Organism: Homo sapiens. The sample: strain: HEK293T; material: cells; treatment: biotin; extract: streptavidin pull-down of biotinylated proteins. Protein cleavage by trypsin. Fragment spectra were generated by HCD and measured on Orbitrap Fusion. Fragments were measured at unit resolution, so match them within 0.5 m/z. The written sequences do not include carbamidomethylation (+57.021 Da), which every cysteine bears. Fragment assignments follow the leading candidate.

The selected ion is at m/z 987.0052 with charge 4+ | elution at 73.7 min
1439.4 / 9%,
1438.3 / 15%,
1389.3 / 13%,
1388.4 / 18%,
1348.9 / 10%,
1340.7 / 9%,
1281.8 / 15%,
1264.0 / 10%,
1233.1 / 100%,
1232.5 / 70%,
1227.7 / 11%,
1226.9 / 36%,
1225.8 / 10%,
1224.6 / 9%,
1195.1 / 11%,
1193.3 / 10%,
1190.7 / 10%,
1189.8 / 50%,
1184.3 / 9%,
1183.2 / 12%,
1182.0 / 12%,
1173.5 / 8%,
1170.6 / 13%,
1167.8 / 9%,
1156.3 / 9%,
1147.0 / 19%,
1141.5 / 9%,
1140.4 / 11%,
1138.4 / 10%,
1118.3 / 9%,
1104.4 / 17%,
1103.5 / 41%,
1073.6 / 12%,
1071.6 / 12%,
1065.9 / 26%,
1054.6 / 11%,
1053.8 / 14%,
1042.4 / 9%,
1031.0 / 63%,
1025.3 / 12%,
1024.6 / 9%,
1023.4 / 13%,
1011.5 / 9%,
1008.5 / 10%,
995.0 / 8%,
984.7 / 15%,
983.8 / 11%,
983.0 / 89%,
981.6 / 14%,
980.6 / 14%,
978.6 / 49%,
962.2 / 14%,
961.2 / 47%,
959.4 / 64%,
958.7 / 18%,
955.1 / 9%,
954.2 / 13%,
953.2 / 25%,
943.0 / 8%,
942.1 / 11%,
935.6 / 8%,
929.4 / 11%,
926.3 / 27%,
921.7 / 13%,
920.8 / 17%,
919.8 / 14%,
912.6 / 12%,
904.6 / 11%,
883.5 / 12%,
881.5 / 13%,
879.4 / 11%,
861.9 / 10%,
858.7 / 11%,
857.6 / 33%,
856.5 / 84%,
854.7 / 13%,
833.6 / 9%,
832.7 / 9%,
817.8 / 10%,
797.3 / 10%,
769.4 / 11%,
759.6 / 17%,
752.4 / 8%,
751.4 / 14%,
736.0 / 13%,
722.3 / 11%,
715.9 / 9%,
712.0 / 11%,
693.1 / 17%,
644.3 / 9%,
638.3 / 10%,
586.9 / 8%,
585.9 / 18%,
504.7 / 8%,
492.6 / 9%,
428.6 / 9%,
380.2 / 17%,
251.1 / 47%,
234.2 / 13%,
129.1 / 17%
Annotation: none made
Possible peptides: unidentified
Neutral mass: 3943.992 Da